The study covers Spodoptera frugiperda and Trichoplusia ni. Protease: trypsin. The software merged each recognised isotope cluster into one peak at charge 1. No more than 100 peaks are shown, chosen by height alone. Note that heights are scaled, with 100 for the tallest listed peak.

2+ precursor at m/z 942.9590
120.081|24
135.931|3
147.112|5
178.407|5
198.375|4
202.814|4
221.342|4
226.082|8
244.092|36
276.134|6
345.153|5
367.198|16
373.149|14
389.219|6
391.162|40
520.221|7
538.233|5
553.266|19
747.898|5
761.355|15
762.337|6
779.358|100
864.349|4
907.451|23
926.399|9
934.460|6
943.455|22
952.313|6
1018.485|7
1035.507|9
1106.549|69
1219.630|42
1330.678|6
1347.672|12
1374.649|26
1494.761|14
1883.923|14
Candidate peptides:
#1 ENFFQLAQKPEGEGYK, near certain
Mods: none | Chemical formula: C86H125N21O27 | Precursor error: -1.0 ppm | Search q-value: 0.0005 | Observed mass: 1883.903 Da | Cleavage: one end was not made by the enzyme
Interpreted peaks: 120.081 -> imm. F | 147.112 -> y1 | 226.082 -> b2-H2O | 244.092 -> b2 | 276.134 -> internal-FQ | 367.198 -> y3 | 373.149 -> b3-H2O | 389.219 -> internal-FQL | 391.162 -> b3 | 520.221 -> b4-H2O | 538.233 -> b4 | 553.266 -> y5 | 761.355 -> b6-H2O | 762.337 -> b6-NH3 | 779.358 -> b6 | 907.451 -> y8 | 934.460 -> prec-NH3^2 | 1018.485 -> y9-NH3 | 1035.507 -> y9 | 1106.549 -> b9 | 1219.630 -> y11 | 1330.678 -> y12-NH3 | 1347.672 -> y12 | 1494.761 -> y13